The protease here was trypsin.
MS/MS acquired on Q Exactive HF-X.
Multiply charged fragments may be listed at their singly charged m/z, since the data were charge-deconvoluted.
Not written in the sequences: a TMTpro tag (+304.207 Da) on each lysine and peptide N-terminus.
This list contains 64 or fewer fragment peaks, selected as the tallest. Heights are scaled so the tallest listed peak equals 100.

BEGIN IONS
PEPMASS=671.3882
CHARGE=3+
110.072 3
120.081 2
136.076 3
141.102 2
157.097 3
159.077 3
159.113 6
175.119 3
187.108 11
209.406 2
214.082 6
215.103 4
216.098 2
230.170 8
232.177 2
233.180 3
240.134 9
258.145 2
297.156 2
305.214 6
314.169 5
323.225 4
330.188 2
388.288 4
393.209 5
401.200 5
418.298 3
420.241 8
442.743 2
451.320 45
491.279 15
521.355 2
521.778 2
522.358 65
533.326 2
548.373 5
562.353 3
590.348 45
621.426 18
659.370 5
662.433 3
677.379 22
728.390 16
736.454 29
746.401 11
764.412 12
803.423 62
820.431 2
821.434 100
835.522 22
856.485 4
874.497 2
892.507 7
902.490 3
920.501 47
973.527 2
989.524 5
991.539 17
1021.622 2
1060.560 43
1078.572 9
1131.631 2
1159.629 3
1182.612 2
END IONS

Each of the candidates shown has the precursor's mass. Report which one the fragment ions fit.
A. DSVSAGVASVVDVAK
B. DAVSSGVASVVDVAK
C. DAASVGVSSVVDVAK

The answer is B. How many b and y ions match? 12 for A, 15 for B and 10 for C.

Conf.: secure, 99%
Fragment assignments:
| m/z | ion |
|---|---|
| 451.32 | y1 |
| 522.36 | y2 |
| 621.43 | y3 |
| 736.45 | y4 |
| 835.52 | y5 |
| 1021.62 | y7 |
| 420.24 | b1 |
| 491.28 | b2 |
| 590.35 | b3 |
| 677.38 | b4 |
| 764.41 | b5 |
| 821.43 | b6 |
| 920.50 | b7 |
| 991.54 | b8 |
| 1078.57 | b9 |
| 659.37 | b4-18 |
| 746.40 | b5-18 |
| 803.42 | b6-18 |
| 902.49 | b7-18 |
| 973.53 | b8-18 |
| 1060.56 | b9-18 |
| 1159.63 | b10-18 |
| 562.35 | a3 |
| 892.51 | a7 |
| 157.10 | GV internal |
| 159.08 | AS internal |
| 159.11 | VS-28 internal |
| 187.11 | VS internal |
| 215.10 | VD internal |
| 240.13 | AVS-18 internal |
| 258.15 | AVS internal |
| 314.17 | VVD internal |
| 305.21 | cleaved tag |